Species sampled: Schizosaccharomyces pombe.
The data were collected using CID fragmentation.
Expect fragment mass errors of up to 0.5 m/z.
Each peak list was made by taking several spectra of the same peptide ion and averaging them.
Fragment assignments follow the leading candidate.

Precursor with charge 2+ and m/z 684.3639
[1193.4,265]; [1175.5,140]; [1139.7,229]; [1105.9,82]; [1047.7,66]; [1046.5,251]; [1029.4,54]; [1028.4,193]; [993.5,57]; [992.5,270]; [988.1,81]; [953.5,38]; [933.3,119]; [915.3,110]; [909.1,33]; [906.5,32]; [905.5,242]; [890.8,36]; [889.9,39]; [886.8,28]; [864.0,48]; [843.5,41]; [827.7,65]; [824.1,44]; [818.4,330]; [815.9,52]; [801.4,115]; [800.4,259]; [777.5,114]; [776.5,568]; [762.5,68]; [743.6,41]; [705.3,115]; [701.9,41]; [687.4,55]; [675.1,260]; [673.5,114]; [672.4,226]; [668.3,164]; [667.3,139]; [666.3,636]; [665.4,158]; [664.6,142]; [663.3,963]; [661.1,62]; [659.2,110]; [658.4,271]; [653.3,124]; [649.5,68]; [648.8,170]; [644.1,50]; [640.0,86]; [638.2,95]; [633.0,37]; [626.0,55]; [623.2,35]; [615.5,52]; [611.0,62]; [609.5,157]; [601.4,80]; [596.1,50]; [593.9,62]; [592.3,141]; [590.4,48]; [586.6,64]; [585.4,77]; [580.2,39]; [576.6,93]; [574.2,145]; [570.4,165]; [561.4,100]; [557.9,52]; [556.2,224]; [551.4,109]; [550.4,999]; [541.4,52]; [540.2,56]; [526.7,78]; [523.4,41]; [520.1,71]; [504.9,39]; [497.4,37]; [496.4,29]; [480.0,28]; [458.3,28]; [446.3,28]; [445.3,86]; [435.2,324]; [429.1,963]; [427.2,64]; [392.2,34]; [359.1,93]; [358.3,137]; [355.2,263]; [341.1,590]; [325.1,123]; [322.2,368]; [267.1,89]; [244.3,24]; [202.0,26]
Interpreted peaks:
- 322.2: y2 +FR
- 435.2: y3 +L
- 550.4: y4 +D
- 663.3: y5 +L
- 776.5: y6 +I
- 905.5: y7 +E
- 992.5: y8 +S
- 1139.7: y9 +F
- 570.4: y9++
- 592.3: b5
- 705.3: b6 +I
- 818.4: b7 +L
- 933.3: b8 +D
- 1046.5: b9 +L
- 574.2: b5-H2O
- 687.4: b6-H2O
- 800.4: b7-H2O
- 1175.5: b10-H2O
- 551.4: y4 13C
- 777.5: y6 13C
- 801.4: b7-H2O 13C
- 906.5: y7 13C
- 993.5: y8 13C
- 1047.7: b9 13C
Rank 1: EVFSEILDLFR
Conf.: 0.99
Formula: C64H98N14O19
Calculated monoisotopic mass: 1366.7133 Da
Backbone bonds with an ion: 8 of 10
Protein's organism: Schizosaccharomyces pombe